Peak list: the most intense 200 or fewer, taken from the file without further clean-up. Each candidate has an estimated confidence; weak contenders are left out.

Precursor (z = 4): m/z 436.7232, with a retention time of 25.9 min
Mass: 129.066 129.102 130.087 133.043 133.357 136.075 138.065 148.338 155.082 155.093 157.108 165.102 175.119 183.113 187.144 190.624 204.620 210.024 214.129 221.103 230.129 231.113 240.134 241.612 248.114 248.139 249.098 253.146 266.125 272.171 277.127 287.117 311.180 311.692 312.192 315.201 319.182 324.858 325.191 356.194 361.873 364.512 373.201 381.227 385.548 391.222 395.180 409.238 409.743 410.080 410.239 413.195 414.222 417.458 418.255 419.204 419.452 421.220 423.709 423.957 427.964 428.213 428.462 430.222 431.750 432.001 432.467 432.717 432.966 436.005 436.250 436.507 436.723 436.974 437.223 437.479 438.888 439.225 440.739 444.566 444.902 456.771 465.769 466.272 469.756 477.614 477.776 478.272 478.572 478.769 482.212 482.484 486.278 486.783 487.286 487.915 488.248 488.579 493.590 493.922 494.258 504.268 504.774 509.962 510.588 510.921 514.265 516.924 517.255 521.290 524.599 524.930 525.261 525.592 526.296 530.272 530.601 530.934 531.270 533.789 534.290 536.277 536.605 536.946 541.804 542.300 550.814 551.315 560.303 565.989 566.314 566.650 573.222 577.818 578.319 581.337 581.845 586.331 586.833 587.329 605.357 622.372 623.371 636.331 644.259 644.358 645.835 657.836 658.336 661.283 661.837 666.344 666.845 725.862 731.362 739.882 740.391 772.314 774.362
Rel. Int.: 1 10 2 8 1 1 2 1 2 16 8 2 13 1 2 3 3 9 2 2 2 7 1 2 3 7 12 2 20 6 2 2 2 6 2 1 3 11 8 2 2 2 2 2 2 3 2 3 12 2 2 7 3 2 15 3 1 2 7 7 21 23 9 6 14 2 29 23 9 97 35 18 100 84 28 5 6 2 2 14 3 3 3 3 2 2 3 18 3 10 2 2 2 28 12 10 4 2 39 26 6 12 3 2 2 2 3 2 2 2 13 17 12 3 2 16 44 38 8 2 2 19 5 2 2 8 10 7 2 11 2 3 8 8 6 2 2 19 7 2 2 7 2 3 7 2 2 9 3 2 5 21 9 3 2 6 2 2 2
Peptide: HQFC[+57.0215]AQHGRPPRPR
Probability correct: 99%
Modified residues: carbamidomethylation on C4 | Elemental formula: C74H114N30O18S | Explained intensity: 53% | Bond coverage: 10 of 13 | Protein's organism: Homo sapiens | Observed mass: 1742.864 Da
Explained peaks: 436.72 is prec++++, 436.97 is prec++++ M+1, 493.59 is y12+++, 432.47 is prec-NH3++++, 486.78 is y8++, 437.22 is prec++++ M+2, 493.92 is y12+++ M+1, 432.72 is prec-NH3++++ M+1, 666.34 is y11++, 266.13 is b2, 586.33 is y10++, 536.28 is y13+++, 478.27 is y8-NH3++, 418.26 is y7++, 444.57 is y11+++, 175.12 is y1, 409.74 is y7-NH3++, 249.10 is b2-NH3, 487.29 is y8++ M+1, 324.86 is y8+++, 550.81 is y9++, 432.97 is prec-NH3++++ M+2, 657.84 is y11-NH3++, 666.85 is y11++ M+1, 577.82 is y10-NH3++, 325.19 is y8+++ M+1, 542.30 is y9-NH3++, 133.04 is imm. C(cam), 157.11 is y1-H2O, 573.22 is b4, 551.32 is y9++ M+1, 413.20 is b3, 622.37 is y5, 586.83 is y10++ M+1, 644.26 is b5, 578.32 is y10-NH3++ M+1, 311.69 is y5++, 739.88 is y12++, 272.17 is y2, 494.26 is y12+++ M+2, 444.90 is y11+++ M+1, 658.34 is y11-NH3++ M+1, 391.22 is y10+++, 248.11 is b2-H2O, 731.36 is y12-NH3++, 214.13 is int. GR, 772.31 is b6, 287.12 is b4++, 605.36 is y5-NH3, 395.18 is b3-H2O, 587.33 is y10++ M+2, 311.18 is int. GRP, 623.37 is y5 M+1, 312.19 is y5++ M+1, 381.23 is y6-NH3++

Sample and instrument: The specimen is from Homo sapiens. Recorded for this sample: material: lung tissue; clinical group: lung adenocarcinoma tumor; method: nanoLC-MS/MS, Q Exactive Plus, data-dependent, label-free. Fragmentation = HCD.